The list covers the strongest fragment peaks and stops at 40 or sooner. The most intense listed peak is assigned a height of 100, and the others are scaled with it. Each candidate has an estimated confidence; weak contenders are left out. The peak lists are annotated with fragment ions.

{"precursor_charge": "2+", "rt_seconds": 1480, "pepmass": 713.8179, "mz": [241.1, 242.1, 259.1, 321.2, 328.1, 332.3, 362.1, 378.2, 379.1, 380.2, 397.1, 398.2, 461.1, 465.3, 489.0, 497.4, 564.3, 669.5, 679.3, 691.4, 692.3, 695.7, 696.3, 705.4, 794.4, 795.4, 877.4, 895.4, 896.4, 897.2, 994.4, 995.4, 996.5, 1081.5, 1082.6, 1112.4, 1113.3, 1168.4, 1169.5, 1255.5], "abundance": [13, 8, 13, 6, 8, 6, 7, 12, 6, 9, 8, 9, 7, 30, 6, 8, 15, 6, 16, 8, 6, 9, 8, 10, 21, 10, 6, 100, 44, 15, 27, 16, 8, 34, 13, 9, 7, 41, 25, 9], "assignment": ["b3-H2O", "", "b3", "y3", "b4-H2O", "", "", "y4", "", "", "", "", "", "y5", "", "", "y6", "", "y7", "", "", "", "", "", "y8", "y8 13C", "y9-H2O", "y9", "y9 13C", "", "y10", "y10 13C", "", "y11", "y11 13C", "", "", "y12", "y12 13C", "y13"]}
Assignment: NGSSSVTDDVSGSSK
Certainty: 0.99
Could also be: n/a
Modifications: none; Molecular formula: C54H91N17O28; Calculated mass: 1425.6219 Da; Precursor mass error: -0.5 ppm; Explained intensity: 74%; Residues whose order the peaks leave open: N1-G2, S13-K15

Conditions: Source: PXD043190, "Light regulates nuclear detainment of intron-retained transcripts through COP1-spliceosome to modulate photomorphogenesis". Material from Arabidopsis thaliana was analysed. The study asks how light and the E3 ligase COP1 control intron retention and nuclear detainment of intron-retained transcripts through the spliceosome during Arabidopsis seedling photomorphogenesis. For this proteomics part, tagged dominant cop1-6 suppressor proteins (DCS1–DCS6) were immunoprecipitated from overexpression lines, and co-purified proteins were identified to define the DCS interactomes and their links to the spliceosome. Proteins were cut into peptides with trypsin. Fragment spectra were generated by HCD and measured on Orbitrap Fusion. Fragment tolerance: 0.5 m/z.